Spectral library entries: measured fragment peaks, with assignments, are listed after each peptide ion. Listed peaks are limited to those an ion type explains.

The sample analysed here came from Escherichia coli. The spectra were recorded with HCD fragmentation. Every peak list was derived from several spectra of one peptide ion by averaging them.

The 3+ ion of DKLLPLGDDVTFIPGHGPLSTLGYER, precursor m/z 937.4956
add_peak(215.141, 0.13) [int(TL)]
add_peak(226.120, 0.16) [b2-H2O]
add_peak(244.131, 0.33) [b2]
add_peak(329.221, 0.06) [a3]
add_peak(339.205, 0.26) [b3-H2O]
add_peak(355.274, 0.06) [int(KLL)]
add_peak(357.216, 0.29) [b3]
add_peak(383.194, 0.06) [int(PLGD)]
add_peak(442.306, 0.12) [a4]
add_peak(453.275, 0.06) [b4-NH3]
add_peak(470.301, 0.37) [b4]
add_peak(498.221, 0.09) [int(PLGDD)]
add_peak(597.293, 0.06) [int(PLGDDV)]
add_peak(615.321, 0.10) [y11^2]
add_peak(683.356, 0.06) [y13-H2O^2]
add_peak(692.359, 0.34) [y13^2]
add_peak(825.420, 0.06) [y7]
add_peak(852.483, 0.06) [b8]
add_peak(922.486, 0.06) [y17^2]
add_peak(1035.554, 0.17) [y9]
add_peak(1066.033, 0.07) [y20^2]
add_peak(1092.573, 0.33) [y10]
add_peak(1162.095, 0.07) [y22-H2O^2]
add_peak(1171.112, 0.61) [y22^2]
add_peak(1227.645, 0.11) [y23^2]
add_peak(1229.632, 0.06) [y11]
add_peak(1286.656, 0.08) [y12]
add_peak(1314.699, 0.08) [b12]
add_peak(1383.712, 1.00) [y13]
add_peak(1427.786, 0.11) [b13]
add_peak(1496.793, 0.09) [y14]
add_peak(1643.857, 0.06) [y15]
add_peak(1744.904, 0.06) [y16]
P(correct): 0.99

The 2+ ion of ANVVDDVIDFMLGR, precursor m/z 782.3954
add_peak(112.087, 0.05) [imm R-NH3]
add_peak(120.081, 0.29) [imm F]
add_peak(143.118, 0.05) [int(LG-CO)]
add_peak(158.093, 0.12) [a2]
add_peak(169.061, 0.15) [b2-NH3]
add_peak(171.113, 0.05) [int(LG)]
add_peak(175.119, 0.34) [y1]
add_peak(186.088, 1.00) [b2]
add_peak(186.124, 0.07) [int(NV-CO)]
add_peak(201.124, 0.06) [int(ID-CO)]
add_peak(214.119, 0.06) [int(NV)]
add_peak(229.118, 0.05) [int(ID)]
add_peak(232.141, 0.08) [y2]
add_peak(257.162, 0.06) [a3]
add_peak(285.156, 0.28) [b3]
add_peak(345.226, 0.06) [y3]
add_peak(376.187, 0.04) [int(IDF)]
add_peak(476.266, 0.06) [y4]
add_peak(623.334, 0.36) [y5]
add_peak(738.360, 0.13) [y6]
add_peak(851.445, 0.18) [y7]
add_peak(950.513, 0.16) [y8]
add_peak(1065.539, 0.16) [y9]
add_peak(1180.565, 0.31) [y10]
add_peak(1279.637, 0.20) [y11]
P(correct): 0.99